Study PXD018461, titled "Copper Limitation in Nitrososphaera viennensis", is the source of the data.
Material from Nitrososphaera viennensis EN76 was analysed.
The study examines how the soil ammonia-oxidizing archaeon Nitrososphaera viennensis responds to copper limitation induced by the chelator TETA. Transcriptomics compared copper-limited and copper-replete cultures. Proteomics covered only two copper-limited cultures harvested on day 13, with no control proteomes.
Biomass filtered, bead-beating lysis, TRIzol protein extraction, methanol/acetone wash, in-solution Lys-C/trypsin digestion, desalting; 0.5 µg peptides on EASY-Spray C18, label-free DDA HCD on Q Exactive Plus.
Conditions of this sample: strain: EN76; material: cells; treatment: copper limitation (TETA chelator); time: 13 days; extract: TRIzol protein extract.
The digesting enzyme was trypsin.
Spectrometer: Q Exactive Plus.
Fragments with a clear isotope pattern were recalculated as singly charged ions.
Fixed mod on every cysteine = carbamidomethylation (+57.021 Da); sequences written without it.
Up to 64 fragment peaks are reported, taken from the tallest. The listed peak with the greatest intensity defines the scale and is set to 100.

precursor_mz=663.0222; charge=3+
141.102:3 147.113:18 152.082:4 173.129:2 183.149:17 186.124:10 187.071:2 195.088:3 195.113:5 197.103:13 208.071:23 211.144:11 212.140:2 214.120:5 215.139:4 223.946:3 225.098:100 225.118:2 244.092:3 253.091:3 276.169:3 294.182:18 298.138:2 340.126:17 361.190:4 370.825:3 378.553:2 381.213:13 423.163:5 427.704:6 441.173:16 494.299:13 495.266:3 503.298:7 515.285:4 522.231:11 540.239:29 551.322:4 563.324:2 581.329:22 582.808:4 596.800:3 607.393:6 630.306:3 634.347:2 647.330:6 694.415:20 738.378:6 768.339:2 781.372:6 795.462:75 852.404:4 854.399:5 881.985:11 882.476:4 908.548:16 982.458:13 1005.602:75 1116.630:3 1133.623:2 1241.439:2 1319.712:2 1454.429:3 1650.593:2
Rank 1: SHDTVKADQPLTLSLSFK
Posterior probability: 0.99
Other possibilities: nothing close
Modified residues: none
Formula: C88H143N23O29
Backbone bonds with an ion: 15 of 17
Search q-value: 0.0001
Source protein: Uncharacterized protein (NVIE_027190, A0A060HKF5)
Protein positions: 20-37
Order not shown by the fragments: S1-H2, A7-D8
Assigned peaks:
147.11: y1
294.18: y2
381.21: y3
494.30: y4
581.33: y5
694.42: y6
795.46: y7
908.55: y8
1005.60: y9
503.30: y9^2+
1319.71: y12
881.99: y16^2+
225.10: b2
340.13: b3
441.17: b4
540.24: b5
854.40: b8
427.70: b8^2+
982.46: b9
596.80: b11^2+
647.33: b12^2+
276.17: y2-H2O
563.32: y5-H2O
1116.63: y10-NH3
423.16: b4-H2O
522.23: b5-H2O
361.19: b7-H2O^2+
738.38: b14-H2O^2+
197.10: a2
183.15: internal-PL-CO
187.07: internal-AD
211.14: internal-PL
215.14: internal-LT
244.09: internal-DQ
253.09: internal-HD